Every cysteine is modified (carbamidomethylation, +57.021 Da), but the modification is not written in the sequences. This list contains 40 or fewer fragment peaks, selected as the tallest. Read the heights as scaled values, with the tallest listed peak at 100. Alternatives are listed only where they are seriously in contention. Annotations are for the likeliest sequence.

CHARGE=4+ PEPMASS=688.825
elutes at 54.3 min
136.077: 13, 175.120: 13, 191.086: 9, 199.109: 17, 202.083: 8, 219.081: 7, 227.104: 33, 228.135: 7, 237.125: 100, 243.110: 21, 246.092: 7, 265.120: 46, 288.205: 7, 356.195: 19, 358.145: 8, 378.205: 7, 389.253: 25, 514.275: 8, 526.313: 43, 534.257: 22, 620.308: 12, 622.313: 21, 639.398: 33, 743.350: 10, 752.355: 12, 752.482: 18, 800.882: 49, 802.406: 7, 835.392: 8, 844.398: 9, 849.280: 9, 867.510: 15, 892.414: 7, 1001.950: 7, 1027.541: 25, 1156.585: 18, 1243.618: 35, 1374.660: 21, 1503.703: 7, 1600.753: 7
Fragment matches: y1 +R = 175.120 | y2 +L = 288.205 | y3 +T = 389.253 | y4 +H = 526.313 | y5 +L = 639.398 | y6 +I = 752.482 | y7 +D = 867.510 | y8 +C = 1027.541 | y8^2 = 514.275 | y9 +E = 1156.585 | y10 +S = 1243.618 | y10^2 = 622.313 | y11 +M = 1374.660 | y12 +E = 1503.703 | y12^2 = 752.355 | y13 +P = 1600.753 | y13^2 = 800.882 | y13^3 = 534.257 | y14^2 +S = 844.398 | b2 +TY = 265.120 | b3 +I = 378.205 | b5 +NQ = 620.308 | y12-H2O^2 = 743.350 | y14-H2O^2 = 835.392 | y15-H2O^2 = 892.414 | y17-NH3^2 = 1001.950 | a2 = 237.125 | internal SM-CO = 191.086 | internal PE-CO = 199.109 | internal NS = 202.083 | internal SM = 219.081 | internal PE = 227.104 | internal IN = 228.135 | internal NQ = 243.110 | internal MN = 246.092 | internal INQ = 356.195 | internal PEM = 358.145 | Imm-Y = 136.077
Best hit: TYINQLSMNSPEMSECDILHTLR
Assignment confidence: 0.99

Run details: Protease: trypsin. MS/MS on Orbitrap Exploris 480, fragmentation by HCD.